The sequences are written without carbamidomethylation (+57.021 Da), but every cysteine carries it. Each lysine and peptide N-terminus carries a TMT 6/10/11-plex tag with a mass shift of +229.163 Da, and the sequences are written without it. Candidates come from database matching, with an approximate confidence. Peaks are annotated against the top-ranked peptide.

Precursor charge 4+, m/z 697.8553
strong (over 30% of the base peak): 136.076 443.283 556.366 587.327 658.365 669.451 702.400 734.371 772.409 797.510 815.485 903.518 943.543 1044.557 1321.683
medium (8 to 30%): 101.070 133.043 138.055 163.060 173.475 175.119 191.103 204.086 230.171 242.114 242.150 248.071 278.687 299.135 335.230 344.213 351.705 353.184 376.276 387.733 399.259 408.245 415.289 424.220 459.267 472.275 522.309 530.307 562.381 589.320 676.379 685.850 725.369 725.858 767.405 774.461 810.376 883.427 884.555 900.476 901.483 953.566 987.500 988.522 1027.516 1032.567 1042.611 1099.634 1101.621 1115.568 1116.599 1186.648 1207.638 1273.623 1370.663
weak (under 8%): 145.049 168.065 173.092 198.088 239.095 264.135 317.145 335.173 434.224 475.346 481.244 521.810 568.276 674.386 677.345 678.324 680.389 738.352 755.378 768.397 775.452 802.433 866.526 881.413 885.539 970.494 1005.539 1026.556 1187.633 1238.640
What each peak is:
175.119	y1
459.267	y4
530.307	y5
587.327	y6
658.365	y7
772.409	y8
900.476	y9
987.500	y10
1115.568	y12
1273.623	y14
685.850	y15^2
734.371	y16^2
344.213	b1
443.283	b2
556.366	b3
669.451	b4
797.510	b5
1207.638	b8
1321.683	b9
755.378	y8-NH3
725.369	y16-H2O^2
725.858	y16-NH3^2
866.526	b6-H2O
1026.556	b7-H2O
415.289	a2
242.150	internal LQ
248.071	internal SC
353.184	internal PPSA
424.220	internal PPSAA
481.244	internal PPSAAG
101.070	imm. Q
133.043	imm. C(cam)
136.076	imm. Y
230.171	intact tag
Best match: NVILQSCYNPPSAAGSQNAGANAVR
Estimated confidence: 0.99
Elemental formula: C114[13C]4H191N36[15N]O39S
Calculated monoisotopic mass: 2787.3925 Da
Precursor mass error: -0.2 ppm
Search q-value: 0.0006
Residues the ladder does not order: S6-Y8, S12-A13, A14-G15, N22-V24

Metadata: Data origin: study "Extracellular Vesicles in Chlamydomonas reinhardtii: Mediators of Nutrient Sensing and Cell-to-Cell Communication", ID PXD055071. organism=Chlamydomonas reinhardtii. Conditions of this sample: material: extracellular vesicles from culture medium. Proteolysis: trypsin. MS2 spectra: HCD, acquired on Orbitrap Fusion.